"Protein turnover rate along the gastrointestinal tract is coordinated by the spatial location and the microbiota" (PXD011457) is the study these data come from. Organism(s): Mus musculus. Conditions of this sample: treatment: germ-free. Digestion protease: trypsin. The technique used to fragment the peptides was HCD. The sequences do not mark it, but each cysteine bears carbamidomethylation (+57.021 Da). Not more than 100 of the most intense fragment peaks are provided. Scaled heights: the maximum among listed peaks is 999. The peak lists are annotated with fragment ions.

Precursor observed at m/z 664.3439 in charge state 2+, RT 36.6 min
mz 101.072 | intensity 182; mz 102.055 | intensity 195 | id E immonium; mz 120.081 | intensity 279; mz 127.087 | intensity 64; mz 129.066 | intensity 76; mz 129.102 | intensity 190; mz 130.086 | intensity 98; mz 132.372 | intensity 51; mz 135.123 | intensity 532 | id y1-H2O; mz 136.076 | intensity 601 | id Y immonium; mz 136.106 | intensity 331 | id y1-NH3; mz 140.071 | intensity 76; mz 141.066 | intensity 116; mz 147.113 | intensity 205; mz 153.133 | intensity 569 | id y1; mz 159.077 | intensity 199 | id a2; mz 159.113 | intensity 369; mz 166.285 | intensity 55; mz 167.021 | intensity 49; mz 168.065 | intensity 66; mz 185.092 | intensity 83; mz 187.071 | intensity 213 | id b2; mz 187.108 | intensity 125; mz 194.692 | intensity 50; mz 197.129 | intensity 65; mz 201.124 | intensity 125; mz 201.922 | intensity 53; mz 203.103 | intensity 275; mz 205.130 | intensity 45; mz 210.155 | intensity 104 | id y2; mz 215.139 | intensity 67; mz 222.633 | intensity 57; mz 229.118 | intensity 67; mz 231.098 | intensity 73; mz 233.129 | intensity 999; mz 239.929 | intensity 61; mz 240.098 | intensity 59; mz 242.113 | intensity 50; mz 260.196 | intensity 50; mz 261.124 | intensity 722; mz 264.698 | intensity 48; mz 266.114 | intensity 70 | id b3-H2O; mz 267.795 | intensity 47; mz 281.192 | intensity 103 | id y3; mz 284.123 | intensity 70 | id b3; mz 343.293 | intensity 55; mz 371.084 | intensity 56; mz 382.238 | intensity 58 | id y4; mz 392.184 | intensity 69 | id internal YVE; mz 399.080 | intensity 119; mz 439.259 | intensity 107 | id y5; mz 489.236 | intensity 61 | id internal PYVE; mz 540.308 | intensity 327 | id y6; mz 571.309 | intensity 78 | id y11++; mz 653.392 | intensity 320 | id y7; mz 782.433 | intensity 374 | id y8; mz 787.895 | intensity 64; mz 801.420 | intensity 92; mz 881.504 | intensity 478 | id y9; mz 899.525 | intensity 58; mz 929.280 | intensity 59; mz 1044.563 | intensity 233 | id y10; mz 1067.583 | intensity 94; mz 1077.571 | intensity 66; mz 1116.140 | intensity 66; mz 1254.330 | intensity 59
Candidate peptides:
#1 ADPYVEITGTAGK[Label:13C(6)] (firm)
Bonds covered: 11 of 12 | From protein: Deoxynucleoside triphosphate triphosphohydrolase SAMHD1 (Samhd1, Q60710) | Taxon: Mus musculus | Order not fixed by the main ion series: A1-D2